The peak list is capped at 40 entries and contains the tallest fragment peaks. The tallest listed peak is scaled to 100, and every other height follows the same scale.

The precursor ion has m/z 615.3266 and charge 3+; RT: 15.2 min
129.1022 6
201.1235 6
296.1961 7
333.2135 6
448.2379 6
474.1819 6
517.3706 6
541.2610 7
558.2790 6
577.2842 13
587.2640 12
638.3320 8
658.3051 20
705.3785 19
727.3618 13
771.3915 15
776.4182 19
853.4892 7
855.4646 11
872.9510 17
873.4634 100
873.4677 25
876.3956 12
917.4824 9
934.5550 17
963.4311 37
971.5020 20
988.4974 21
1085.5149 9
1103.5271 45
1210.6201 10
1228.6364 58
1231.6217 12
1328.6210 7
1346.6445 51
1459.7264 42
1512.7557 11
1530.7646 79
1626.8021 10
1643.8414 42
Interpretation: VTLALDKDDPAKEDSVK
ID confidence: almost certain, 99%
Precursor error: +0.3 ppm
Share of listed intensity explained: 59%
Bond coverage: 14 of 16
Source protein: Uncharacterized protein (CHLRE_05g243800v5, A8I5A0)
Protein positions: 91-107
Measured neutral mass: 1842.958 Da
Order not shown by the fragments: S15-K17
Assigned peaks:
129.1022 6 y(1)-H2O
201.1235 6 b(2)
296.1961 7 b(3)-H2O
333.2135 6 y(3)
448.2379 6 y(4)
474.1819 6 internal DKDD
517.3706 6 none
541.2610 7 internal PAKED
558.2790 6 none
577.2842 13 y(5)
587.2640 12 none
638.3320 8 none
658.3051 20 none
705.3785 19 y(6)
727.3618 13 none
771.3915 15 none
776.4182 19 y(7)
853.4892 7 none
855.4646 11 y(8)-H2O
872.9510 17 y(16) 2+
873.4634 100 none
873.4677 25 y(8)
876.3956 12 none
917.4824 9 none
934.5550 17 none
963.4311 37 none
971.5020 20 b(9)
988.4974 21 y(9)
1085.5149 9 y(10)-H2O
1103.5271 45 y(10)
1210.6201 10 none
1228.6364 58 none
1231.6217 12 y(11)
1328.6210 7 y(12)-H2O
1346.6445 51 y(12)
1459.7264 42 y(13)
1512.7557 11 y(14)-H2O
1530.7646 79 y(14)
1626.8021 10 none
1643.8414 42 y(15)

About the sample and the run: Source species: Chlamydomonas reinhardtii. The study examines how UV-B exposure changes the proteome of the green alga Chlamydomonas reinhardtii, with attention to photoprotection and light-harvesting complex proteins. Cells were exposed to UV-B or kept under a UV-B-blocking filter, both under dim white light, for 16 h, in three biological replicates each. Digestion protease: trypsin. Analysis was carried out on Q Exactive HF.